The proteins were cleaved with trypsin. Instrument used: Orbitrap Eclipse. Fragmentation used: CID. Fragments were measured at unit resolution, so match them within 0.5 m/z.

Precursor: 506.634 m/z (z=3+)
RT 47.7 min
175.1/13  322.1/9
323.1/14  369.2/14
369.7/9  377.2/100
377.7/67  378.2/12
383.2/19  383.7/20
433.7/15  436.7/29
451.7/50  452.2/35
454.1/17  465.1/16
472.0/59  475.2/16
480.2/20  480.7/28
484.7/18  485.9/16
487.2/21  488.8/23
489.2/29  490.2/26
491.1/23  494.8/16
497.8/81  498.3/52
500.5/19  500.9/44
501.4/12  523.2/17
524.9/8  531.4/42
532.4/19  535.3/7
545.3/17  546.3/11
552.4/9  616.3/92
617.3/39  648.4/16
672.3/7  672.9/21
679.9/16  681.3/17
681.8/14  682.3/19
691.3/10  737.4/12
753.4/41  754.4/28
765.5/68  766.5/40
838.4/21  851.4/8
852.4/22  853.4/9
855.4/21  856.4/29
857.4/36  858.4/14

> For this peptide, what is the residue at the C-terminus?
Arginine (R).

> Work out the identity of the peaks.
175.1: y1 +R | 545.3: y4 +EQI | 616.3: y5 +A | 753.4: y6 +H | 377.2: y6(2+) | 531.4: b2 +(tmtpro)-LL | 765.5: b4 +PH | 383.2: b4(2+) | 451.7: b5(2+) +H | 672.3: b9(2+) | 500.9: p-18(3+) | 532.4: b2 isotope | 617.3: y5 isotope | 766.5: b4 isotope

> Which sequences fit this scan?
(tmtpro)-LLPHHAEQIR [0.99]

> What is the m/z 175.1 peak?
m/z 175.1 is identified as y1, representing the last residue (R), charge 1+.

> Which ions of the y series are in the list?
y1, y4, y5 and y6.

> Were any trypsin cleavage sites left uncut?
Zero missed sites.

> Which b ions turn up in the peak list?
b2, b4, b5 and b9.